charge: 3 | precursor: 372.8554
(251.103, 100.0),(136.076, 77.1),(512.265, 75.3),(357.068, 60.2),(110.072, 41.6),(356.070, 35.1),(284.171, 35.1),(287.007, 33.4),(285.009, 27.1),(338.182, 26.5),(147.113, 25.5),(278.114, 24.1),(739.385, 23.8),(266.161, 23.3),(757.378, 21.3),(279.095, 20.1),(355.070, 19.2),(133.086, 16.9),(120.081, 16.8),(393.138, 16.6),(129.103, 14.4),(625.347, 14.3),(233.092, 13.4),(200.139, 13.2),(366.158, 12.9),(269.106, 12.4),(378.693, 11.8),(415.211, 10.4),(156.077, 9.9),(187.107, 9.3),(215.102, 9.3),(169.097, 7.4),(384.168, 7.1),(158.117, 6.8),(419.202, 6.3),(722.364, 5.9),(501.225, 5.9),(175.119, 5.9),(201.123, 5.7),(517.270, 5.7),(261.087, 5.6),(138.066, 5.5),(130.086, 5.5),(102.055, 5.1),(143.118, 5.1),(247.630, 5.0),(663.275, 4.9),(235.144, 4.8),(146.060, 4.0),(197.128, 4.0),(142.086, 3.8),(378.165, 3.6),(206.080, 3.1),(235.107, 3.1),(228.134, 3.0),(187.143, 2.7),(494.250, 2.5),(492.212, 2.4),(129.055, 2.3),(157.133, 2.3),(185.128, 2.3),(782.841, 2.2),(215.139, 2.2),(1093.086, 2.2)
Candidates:
* VDYNLPMHK - high, 99%
Theoretical neutral mass: 1115.5434 Da
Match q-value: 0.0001
Source protein: Ribosomal protein L4 (rpl4, Q7ZW95)
Precursor neutral mass: 1115.544 Da
Stretches of unproven order: V1-D2
Peaks accounted for: 147.11 y1 | 284.17 y2 | 415.21 y3 | 512.27 y4 | 625.35 y5 | 739.39 y6 | 215.10 b2 | 378.17 b3 | 492.21 b4 | 129.10 y1-H2O | 130.09 y1-NH3 | 266.16 y2-H2O | 494.25 y4-H2O | 722.36 y6-NH3 | 187.11 a2 | 366.16 int PMH | 393.14 int DYN | 110.07 imm(H) | 136.08 imm(Y)

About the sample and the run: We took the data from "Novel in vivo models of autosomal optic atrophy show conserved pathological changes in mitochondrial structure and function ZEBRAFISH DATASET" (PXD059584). Sample organism: Danio rerio. Sample conditions: material: larval heads. Enzymatic digestion was performed using trypsin. MS/MS acquired on Q Exactive. These are deconvoluted peaks, so an ion of higher charge, the precursor included, can appear at its 1+ m/z.